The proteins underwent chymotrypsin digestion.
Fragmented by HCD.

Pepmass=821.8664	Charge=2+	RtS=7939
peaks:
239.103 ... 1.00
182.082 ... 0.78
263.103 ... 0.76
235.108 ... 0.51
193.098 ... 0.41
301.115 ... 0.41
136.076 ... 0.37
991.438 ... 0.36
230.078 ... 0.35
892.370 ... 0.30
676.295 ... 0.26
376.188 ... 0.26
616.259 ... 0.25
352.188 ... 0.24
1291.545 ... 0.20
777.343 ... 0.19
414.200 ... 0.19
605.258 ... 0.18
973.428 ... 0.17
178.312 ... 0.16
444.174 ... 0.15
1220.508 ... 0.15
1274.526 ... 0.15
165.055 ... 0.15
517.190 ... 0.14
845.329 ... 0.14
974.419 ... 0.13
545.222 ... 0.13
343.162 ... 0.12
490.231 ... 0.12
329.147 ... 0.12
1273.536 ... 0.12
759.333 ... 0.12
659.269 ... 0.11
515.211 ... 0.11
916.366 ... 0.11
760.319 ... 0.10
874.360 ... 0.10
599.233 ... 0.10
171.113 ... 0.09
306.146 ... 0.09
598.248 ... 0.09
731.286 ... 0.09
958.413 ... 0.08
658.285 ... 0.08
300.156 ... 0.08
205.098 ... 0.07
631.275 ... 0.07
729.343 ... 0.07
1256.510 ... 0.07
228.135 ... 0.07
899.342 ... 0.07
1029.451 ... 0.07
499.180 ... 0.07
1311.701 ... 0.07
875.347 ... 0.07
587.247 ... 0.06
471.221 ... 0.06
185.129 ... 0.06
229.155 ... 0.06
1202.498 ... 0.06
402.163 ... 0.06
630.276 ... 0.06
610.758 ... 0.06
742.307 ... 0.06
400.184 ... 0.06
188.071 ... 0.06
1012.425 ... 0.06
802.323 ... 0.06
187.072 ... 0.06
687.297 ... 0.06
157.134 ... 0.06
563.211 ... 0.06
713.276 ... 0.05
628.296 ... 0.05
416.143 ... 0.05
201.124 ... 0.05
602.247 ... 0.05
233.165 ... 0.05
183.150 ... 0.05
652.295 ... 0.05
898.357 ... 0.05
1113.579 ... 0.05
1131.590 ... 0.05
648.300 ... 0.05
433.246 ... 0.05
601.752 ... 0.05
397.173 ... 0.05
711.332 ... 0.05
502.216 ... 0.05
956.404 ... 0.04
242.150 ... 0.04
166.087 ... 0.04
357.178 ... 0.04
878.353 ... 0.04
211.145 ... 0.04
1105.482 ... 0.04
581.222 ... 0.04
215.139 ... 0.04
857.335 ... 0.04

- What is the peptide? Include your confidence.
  {"DFINDATDVNDALGY": "99%"}

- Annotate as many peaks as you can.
  136.076: Y immonium, 157.134: int AL-28, 171.113: int LG, 182.082: y1, 185.129: int AL, 187.072: int DA, 228.135: int IN, 230.078: int ND, 235.108: a2, 239.103: y2, 242.150: int ALG, 263.103: b2, 300.156: int DAL, 301.115: int NDA, 329.147: int DVN, 343.162: int IND, 352.188: y3, 357.178: int DALG, 376.188: b3, 400.184: int VNDA, 402.163: int NDAT, 414.200: int INDA, 444.174: int DVND, 490.231: b4, 587.247: b5-18, 605.258: b5, 648.300: a6, 652.295: y6, 658.285: b6-18, 659.269: b6-17, 676.295: b6, 759.333: b7-18, 760.319: b7-17, 777.343: b7, 874.360: b8-18, 875.347: b8-17, 892.370: b8, 973.428: b9-18, 974.419: b9-17, 991.438: b9, 1105.482: b10, 1202.498: b11-18, 1220.508: b11, 1273.536: b12-18, 1274.526: b12-17, 1291.545: b12